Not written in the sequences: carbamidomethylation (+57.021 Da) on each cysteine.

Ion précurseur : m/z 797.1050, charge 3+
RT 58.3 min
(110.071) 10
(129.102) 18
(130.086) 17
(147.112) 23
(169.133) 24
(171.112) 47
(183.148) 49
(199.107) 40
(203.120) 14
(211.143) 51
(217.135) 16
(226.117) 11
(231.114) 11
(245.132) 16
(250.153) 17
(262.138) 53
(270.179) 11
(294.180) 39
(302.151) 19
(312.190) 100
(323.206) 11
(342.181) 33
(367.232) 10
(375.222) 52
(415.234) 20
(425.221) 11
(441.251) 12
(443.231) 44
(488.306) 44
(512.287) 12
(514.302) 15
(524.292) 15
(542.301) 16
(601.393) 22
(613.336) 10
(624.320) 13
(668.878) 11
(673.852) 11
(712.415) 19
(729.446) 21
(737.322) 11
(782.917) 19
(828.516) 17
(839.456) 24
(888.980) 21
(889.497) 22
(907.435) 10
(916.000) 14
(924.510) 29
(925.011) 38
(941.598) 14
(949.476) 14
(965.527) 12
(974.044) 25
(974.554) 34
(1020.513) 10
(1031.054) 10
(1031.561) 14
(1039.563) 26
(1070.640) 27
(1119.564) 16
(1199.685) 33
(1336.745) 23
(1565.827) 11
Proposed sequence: TPLMVAVLNNHEELVQLLLDK, probability 0.99
Mods: none | Chemical formula: C107H181N27O32S | Calculated mass: 2388.3087 Da | Mass error: -6.5 ppm | Backbone bonds with an ion: 18 of 20 | Taxon: Homo sapiens | Neutral mass: 2388.293 Da | Order taken from the database: T1-P2
What each peak is: 110.07: imm H, 129.10: y1-H2O, 130.09: y1-NH3, 147.11: y1, 171.11: a2, 183.15: internal-PL-CO, 199.11: b2, 203.12: internal-MV-CO, 211.14: internal-PL, 217.14: internal-LM-CO, 231.11: internal-MV, 245.13: internal-LM, 262.14: y2, 270.18: internal-VAV, 294.18: b3-H2O, 302.15: internal-MVA, 312.19: b3, 342.18: internal-PLM, 375.22: y3, 415.23: a4, 425.22: b4-H2O, 441.25: internal-PLMV, 443.23: b4, 488.31: y4, 512.29: internal-PLMVA, 514.30: a5, 524.29: b5-H2O, 542.30: b5, 601.39: y5, 613.34: b6, 668.88: y11++, 729.45: y6, 782.92: y13++, 828.52: y7, 839.46: y14++, 916.00: y16-NH3++, 924.51: y16++, 925.01: y16++ isotope, 941.60: y8, 965.53: y17-NH3++, 974.04: y17++, 974.55: y17++ isotope, 1031.05: y18-NH3++, 1031.56: y18-NH3++ isotope, 1039.56: y18++, 1070.64: y9, 1199.69: y10, 1336.75: y11

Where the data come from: The sample was obtained from Homo sapiens. Digestion was done with trypsin. Fragment ions were generated by HCD.